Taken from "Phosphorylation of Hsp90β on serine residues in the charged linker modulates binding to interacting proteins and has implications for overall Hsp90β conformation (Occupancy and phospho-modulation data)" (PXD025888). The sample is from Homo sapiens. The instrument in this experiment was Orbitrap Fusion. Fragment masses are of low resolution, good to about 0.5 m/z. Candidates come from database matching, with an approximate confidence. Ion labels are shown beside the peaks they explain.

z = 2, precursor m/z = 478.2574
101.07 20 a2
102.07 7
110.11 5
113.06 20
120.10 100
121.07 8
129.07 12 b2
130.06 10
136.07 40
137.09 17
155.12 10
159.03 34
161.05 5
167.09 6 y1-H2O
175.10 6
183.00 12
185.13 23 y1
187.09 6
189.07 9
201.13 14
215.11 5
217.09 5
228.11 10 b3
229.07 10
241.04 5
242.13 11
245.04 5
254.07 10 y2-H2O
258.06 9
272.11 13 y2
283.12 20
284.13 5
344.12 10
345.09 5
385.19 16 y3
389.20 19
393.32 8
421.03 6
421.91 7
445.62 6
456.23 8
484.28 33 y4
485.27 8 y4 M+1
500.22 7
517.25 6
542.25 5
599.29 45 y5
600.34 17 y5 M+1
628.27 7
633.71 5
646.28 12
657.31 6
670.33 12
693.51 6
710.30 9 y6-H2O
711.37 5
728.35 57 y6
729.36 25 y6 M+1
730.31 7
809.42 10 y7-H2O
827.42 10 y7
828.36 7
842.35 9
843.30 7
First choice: GAVEDVISR(+10.01) - 99%
Chemical formula: C33[13C]6H68N8[15N]4O15
Theoretical neutral mass: 954.5010 Da
Explained intensity: 37%
Observed mass: 954.500 Da